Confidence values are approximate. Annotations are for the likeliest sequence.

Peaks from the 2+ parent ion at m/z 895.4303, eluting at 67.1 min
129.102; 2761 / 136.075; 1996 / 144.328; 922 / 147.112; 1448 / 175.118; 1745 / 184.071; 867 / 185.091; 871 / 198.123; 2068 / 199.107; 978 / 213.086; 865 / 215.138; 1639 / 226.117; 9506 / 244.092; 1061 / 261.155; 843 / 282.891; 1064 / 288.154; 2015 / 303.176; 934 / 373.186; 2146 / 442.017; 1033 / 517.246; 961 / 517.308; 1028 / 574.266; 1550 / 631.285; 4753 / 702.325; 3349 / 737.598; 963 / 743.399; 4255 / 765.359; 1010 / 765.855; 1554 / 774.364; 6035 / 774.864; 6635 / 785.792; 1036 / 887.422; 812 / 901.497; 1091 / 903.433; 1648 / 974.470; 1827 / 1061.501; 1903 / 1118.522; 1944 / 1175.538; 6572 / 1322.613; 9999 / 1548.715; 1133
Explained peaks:
y1 +R: 175.118
y2 +Q: 303.176
y4 +TI: 517.308
y6 +PE: 743.399
y7 +C[Carbamidomethyl]: 903.433
y8 +A: 974.470
y9 +S: 1061.501
y10 +G: 1118.522
y11 +G: 1175.538
y12 +F: 1322.613
y14^2+ +PQ: 774.364
b9: 887.422
y14-H2O^2+: 765.359
y14-NH3^2+: 765.855
a2: 215.138
internal PQ-CO: 198.123
internal PQ: 226.117
internal PQF: 373.186
y14^2+ isotope: 774.864
First choice: LEPQFGGSAC[Carbamidomethyl]PETIQR (99%)
Modified residues: carbamidomethylation on C10
Elemental formula: C76H120N22O26S
Precursor mass error: -0.2 ppm
Cleavages seen: 11 of 15
Species: Sparus aurata
Order taken from the database: L1-E2, P3-Q4, P11-E12, T13-I14

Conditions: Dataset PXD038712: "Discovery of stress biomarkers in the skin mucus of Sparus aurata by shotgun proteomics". Biological source: Sparus aurata. Recorded for this sample: material: skin mucus; treatment: hypoxia. Cleaved with trypsin. Acquired on Q Exactive.